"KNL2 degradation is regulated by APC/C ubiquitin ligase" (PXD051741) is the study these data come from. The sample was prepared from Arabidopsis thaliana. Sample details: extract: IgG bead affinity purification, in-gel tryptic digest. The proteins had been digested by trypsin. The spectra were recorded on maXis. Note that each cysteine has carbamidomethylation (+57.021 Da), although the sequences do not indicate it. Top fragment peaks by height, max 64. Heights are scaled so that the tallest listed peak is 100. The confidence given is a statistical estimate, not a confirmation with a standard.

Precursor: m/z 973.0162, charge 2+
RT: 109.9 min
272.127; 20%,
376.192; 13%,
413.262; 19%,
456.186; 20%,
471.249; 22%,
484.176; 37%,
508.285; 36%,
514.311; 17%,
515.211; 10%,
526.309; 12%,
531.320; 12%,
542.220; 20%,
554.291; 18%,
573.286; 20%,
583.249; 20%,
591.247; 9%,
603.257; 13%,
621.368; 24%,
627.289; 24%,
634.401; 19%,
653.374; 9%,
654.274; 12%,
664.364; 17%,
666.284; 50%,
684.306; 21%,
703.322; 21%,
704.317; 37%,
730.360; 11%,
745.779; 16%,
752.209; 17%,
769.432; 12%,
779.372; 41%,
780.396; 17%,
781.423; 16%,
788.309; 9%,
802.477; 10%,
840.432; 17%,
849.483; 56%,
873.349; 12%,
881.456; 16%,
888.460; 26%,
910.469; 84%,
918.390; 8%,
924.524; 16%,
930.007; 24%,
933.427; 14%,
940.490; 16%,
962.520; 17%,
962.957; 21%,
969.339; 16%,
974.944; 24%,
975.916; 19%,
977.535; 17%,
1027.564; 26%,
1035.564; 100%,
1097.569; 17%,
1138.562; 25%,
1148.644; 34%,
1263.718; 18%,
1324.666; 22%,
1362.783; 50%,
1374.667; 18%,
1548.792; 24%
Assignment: (-17.03)-QEGWVTLLWEVLGYLR (0.99)
Molecular formula: C94H137N21O24 | Intensity explained: 41% | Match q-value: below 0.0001 | Residues whose order the peaks leave open: Q1-W4, E10-V11, G13-R16
Peak annotations:
508.285: y(4)
621.368: y(5)
849.483: y(7)
1035.564: y(8)
1148.644: y(9)
1362.783: y(11)
484.176: b(4)
583.249: b(5)
684.306: b(6)
910.469: b(8)
1324.666: b(11)
666.284: b(6)-H2O
779.372: b(7)-H2O
456.186: a(4)